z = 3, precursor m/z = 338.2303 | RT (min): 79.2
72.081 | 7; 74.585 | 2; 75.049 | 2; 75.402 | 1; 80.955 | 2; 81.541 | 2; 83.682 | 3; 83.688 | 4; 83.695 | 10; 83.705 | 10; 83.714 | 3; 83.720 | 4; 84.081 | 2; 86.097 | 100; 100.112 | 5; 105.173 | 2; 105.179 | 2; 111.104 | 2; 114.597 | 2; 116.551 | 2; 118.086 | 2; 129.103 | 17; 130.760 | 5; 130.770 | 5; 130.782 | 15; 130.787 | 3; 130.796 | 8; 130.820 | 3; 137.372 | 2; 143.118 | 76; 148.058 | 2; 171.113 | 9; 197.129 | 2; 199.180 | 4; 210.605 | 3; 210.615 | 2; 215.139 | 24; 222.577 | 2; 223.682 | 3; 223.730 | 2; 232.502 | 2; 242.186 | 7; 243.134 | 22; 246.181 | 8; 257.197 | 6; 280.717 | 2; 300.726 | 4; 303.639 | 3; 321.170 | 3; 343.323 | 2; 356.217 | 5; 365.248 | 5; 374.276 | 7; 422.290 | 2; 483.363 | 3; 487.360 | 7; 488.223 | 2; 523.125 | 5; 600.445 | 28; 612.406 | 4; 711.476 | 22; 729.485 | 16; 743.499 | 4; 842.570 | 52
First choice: GLIEILKKV (prob. 0.98)
Bond coverage: 7 of 8 | Precursor neutral mass: 1011.669 Da
Labelled peaks:
72.081 | 7 immonium V; 74.585 | 2 unassigned; 75.049 | 2 unassigned; 75.402 | 1 unassigned; 80.955 | 2 unassigned; 81.541 | 2 unassigned; 83.682 | 3 unassigned; 83.688 | 4 unassigned; 83.695 | 10 unassigned; 83.705 | 10 unassigned; 83.714 | 3 unassigned; 83.720 | 4 unassigned; 84.081 | 2 immonium K-NH3; 86.097 | 100 immonium L/I; 100.112 | 5 unassigned; 105.173 | 2 unassigned; 105.179 | 2 unassigned; 111.104 | 2 unassigned; 114.597 | 2 unassigned; 116.551 | 2 unassigned; 118.086 | 2 y1; 129.103 | 17 unassigned; 130.760 | 5 unassigned; 130.770 | 5 unassigned; 130.782 | 15 unassigned; 130.787 | 3 unassigned; 130.796 | 8 unassigned; 130.820 | 3 unassigned; 137.372 | 2 unassigned; 143.118 | 76 a2; 148.058 | 2 unassigned; 171.113 | 9 b2; 197.129 | 2 unassigned; 199.180 | 4 unassigned; 210.605 | 3 unassigned; 210.615 | 2 unassigned; 215.139 | 24 internal IE-CO; 222.577 | 2 unassigned; 223.682 | 3 unassigned; 223.730 | 2 unassigned; 232.502 | 2 unassigned; 242.186 | 7 internal LK; 243.134 | 22 internal IE; 246.181 | 8 y2; 257.197 | 6 internal KK; 280.717 | 2 unassigned; 300.726 | 4 y5(2+); 303.639 | 3 unassigned; 321.170 | 3 unassigned; 343.323 | 2 unassigned; 356.217 | 5 internal LIE; 365.248 | 5 y6(2+); 374.276 | 7 y3; 422.290 | 2 unassigned; 483.363 | 3 internal ILKK; 487.360 | 7 y4; 488.223 | 2 unassigned; 523.125 | 5 unassigned; 600.445 | 28 y5; 612.406 | 4 unassigned; 711.476 | 22 y6-H2O; 729.485 | 16 y6; 743.499 | 4 unassigned; 842.570 | 52 y7

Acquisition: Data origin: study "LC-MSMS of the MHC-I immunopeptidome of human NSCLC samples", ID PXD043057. The sample originates from Homo sapiens. Measurement was carried out with no protease digestion. Recorded on orbitrap.